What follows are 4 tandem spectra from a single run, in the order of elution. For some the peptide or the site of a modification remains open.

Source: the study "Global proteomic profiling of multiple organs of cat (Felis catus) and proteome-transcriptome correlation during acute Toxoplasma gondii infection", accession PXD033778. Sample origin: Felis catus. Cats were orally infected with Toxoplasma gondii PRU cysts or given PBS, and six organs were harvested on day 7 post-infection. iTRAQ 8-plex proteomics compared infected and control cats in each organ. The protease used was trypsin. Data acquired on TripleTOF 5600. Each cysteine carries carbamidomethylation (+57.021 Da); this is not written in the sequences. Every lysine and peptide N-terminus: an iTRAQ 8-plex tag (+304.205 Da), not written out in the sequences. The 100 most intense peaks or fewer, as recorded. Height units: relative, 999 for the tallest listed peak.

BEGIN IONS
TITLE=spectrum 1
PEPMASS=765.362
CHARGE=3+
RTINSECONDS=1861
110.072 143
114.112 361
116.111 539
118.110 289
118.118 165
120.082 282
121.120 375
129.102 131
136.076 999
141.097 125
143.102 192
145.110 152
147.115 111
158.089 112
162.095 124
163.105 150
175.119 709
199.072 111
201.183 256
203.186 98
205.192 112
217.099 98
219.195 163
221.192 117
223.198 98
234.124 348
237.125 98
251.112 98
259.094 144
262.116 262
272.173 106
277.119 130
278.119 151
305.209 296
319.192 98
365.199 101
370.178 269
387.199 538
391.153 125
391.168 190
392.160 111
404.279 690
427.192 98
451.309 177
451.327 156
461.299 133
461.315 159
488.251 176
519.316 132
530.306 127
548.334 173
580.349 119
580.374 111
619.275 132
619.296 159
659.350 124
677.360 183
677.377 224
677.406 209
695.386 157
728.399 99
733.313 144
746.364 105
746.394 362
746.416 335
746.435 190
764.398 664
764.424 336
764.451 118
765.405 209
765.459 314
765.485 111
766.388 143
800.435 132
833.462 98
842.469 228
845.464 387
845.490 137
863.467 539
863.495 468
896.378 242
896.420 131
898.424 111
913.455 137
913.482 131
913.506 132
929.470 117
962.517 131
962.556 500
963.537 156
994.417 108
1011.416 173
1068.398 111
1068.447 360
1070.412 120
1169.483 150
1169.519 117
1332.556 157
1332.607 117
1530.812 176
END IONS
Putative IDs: {"VGSESVVYTGDYNMTPDR": "99%"}
PTMs: only the fixed ones
Formula: C91[13C]7H152N25[15N]O35S
Monoisotopic mass: 2293.0839 Da
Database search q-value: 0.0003
Annotated peaks:
114.112  tag reporter
116.111  tag reporter
118.110  tag reporter
118.118  tag reporter
121.120  tag reporter
136.076  Imm-Y
158.089  y1-NH3
175.119  y1
370.178  y3-NH3
387.199  y3
404.279  b1
461.299  b2
488.251  y4
548.334  b3
619.296  y5
677.377  b4
746.394  b5-H2O
845.464  b6-H2O
863.467  b6
896.378  y7
962.556  b7
1011.416  y8
1068.447  y9
1169.483  y10
1332.556  y11

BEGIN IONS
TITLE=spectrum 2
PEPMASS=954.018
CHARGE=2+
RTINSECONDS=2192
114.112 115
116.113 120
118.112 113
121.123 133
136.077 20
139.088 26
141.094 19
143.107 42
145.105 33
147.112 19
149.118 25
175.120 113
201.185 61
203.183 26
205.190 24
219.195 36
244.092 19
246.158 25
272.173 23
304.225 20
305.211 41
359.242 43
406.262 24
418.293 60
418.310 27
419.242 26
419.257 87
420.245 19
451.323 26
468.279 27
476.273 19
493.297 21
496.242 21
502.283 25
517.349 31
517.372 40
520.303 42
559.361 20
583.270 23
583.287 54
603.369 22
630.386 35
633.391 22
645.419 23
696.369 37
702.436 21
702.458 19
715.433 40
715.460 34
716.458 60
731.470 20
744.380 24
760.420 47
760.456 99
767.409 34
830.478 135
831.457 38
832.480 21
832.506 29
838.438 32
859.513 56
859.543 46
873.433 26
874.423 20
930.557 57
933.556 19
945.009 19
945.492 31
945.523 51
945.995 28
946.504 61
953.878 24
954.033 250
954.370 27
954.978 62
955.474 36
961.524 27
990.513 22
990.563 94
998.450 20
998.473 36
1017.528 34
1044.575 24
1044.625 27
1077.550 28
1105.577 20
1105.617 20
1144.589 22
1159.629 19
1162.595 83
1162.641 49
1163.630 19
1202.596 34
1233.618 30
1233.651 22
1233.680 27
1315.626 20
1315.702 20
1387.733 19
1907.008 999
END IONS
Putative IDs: {"TSVLTLDETEELPR": "90%"}
PTMs: only the fixed ones
Formula: C75[13C]7H139N20[15N]O30
Monoisotopic mass: 1906.0202 Da
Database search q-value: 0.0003
Annotated peaks:
114.112  tag reporter
116.113  tag reporter
118.112  tag reporter
121.123  tag reporter
175.120  y1
272.173  y2
305.211  tag ion
406.262  b1
493.297  b2
873.433  y7
945.009  prec-H2O++
1202.596  y10

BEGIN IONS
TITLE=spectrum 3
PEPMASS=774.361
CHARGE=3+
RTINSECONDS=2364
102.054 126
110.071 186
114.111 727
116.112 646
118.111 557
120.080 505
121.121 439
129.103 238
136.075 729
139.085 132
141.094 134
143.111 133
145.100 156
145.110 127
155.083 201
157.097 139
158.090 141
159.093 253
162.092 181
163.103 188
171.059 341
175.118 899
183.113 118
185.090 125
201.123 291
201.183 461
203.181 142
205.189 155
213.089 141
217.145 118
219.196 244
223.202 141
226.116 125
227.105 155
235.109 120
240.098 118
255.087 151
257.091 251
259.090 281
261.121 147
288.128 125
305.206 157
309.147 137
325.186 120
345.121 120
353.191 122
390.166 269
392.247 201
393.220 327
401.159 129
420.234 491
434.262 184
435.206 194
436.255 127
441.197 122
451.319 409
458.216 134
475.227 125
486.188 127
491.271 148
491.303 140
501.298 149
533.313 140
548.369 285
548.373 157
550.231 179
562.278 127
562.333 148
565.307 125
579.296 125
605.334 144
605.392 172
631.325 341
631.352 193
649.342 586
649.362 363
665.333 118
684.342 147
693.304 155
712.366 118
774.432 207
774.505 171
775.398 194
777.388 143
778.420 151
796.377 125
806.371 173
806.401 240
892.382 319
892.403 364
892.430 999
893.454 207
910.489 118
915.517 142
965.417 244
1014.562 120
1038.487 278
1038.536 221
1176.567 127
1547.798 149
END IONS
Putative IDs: {"DAASPYEMM[+15.9949]LPSEADFAR": "60%", "DAASPYEM[+15.9949]MLPSEADFAR": "40%"}
Same sequence; the site is what is uncertain.
Annotated peaks (best match):
102.054  Imm-E
114.111  tag reporter
116.112  tag reporter
118.111  tag reporter
121.121  tag reporter
136.075  Imm-Y
158.090  y1-NH3
175.118  y1
392.247  a1
393.220  y3
420.234  b1
491.271  b2
631.325  b4-H2O
649.342  b4
892.403  y8
1038.487  b7

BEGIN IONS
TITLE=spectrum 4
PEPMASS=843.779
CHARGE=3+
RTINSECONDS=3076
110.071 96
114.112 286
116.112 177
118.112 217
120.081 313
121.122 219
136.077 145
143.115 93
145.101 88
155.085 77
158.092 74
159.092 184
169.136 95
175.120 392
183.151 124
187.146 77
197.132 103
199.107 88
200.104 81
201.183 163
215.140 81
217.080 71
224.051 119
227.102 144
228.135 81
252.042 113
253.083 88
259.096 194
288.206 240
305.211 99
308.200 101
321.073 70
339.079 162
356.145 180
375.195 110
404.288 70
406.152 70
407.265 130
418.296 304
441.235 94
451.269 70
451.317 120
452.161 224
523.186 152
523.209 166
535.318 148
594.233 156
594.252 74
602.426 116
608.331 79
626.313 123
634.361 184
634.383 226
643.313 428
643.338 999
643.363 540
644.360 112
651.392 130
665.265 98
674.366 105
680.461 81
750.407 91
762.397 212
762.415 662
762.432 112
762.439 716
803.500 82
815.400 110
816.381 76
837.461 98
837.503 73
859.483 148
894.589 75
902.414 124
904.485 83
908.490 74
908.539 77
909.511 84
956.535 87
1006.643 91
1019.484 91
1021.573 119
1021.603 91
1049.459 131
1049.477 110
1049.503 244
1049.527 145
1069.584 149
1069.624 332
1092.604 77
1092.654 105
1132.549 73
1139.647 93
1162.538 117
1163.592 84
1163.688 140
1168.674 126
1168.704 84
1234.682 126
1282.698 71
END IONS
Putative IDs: {"LTDQPPLVQAIFSGDPEEIR": "99%"}
PTMs: only the fixed ones
Formula: C106[13C]7H181N28[15N]O36
Monoisotopic mass: 2528.3429 Da
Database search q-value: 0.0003
Annotated peaks:
114.112  tag reporter
116.112  tag reporter
118.112  tag reporter
121.122  tag reporter
158.092  y1-NH3
175.120  y1
288.206  y2
305.211  tag ion
356.145  int PEE
407.265  int PPLV
418.296  b1
626.313  y5-NH3
634.361  b3
643.338  y5
762.432  b4
815.400  y7
859.483  b5
902.414  y8
956.535  b6
1049.477  y9
1069.624  b7
1168.674  b8